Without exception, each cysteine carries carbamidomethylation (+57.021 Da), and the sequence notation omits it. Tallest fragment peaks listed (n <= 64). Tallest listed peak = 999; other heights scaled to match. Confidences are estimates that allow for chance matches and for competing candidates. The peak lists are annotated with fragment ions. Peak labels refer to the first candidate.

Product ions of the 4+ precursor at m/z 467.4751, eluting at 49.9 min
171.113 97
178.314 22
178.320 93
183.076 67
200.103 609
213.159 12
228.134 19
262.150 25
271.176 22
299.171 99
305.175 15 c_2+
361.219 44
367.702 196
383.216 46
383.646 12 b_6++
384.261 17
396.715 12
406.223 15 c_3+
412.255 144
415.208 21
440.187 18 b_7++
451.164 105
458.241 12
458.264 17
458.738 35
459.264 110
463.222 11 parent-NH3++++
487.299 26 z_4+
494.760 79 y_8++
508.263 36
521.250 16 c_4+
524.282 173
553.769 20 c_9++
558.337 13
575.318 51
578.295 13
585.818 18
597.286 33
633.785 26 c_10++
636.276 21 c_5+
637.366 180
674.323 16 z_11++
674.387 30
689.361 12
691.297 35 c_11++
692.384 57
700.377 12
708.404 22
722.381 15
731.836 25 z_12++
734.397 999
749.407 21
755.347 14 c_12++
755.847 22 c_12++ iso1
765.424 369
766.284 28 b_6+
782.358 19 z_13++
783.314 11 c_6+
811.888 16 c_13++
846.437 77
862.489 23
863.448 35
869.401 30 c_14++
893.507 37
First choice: MRTDDM(ox)LPICDKLDK (prob. 90%)
Calculated monoisotopic mass: 1865.8685 Da
Precursor error: +1.5 ppm
Matched intensity: 10%
Precursor neutral mass: 1865.871 Da
Order taken from the database: M1-R2, P8-I9
Probably mixed in: GIGALYVSR [z=2] - b_2+ 171.113, b_3+ 228.134, y_2+ 262.150, b_4+ 299.171, y_3+ 361.219, b_5+ 412.255, y_4+ 524.282, b_6+ 575.318, y_5+ 637.366, b_7+ 674.387, y_6+ 708.404, y_7+ 765.424

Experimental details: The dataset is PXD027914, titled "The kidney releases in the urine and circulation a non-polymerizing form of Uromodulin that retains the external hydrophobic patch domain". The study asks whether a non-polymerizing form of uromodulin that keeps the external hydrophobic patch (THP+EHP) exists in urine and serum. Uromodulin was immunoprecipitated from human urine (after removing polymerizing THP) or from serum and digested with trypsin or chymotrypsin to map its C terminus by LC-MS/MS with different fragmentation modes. Sample details: organism: Homo sapiens; method: Orbitrap Fusion Lumos, trypsin digest, EThcD. Protease used: trypsin. Fragmentation method: EThcD.